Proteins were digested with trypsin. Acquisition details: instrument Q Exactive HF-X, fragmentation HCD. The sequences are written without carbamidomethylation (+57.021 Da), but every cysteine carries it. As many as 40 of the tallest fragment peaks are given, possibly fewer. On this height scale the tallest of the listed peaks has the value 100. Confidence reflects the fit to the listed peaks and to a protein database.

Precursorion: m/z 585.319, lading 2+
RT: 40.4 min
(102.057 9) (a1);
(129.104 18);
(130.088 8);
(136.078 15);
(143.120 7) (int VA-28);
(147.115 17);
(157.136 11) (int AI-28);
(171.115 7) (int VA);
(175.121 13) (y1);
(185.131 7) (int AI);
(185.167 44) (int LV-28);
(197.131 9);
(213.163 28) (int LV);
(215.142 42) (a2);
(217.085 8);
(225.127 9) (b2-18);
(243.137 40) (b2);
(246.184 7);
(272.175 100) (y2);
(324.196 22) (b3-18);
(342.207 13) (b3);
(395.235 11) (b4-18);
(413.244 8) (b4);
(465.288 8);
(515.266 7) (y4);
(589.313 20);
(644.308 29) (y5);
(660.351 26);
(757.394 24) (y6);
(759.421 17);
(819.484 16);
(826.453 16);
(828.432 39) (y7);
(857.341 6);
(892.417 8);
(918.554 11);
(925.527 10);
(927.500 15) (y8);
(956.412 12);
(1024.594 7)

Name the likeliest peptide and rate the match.
1) ELVAIEQDPR (confidence 99%)

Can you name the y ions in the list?
y1, y2, y4, y5, y6, y7 and y8.

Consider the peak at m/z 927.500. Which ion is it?
m/z 927.500 is identified as y8, representing the last 8 residues (VAIEQDPR), charge 1+.

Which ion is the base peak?
The peak at m/z 272.175 is assigned to y2, which represents the last 2 residues (PR), charge 1+.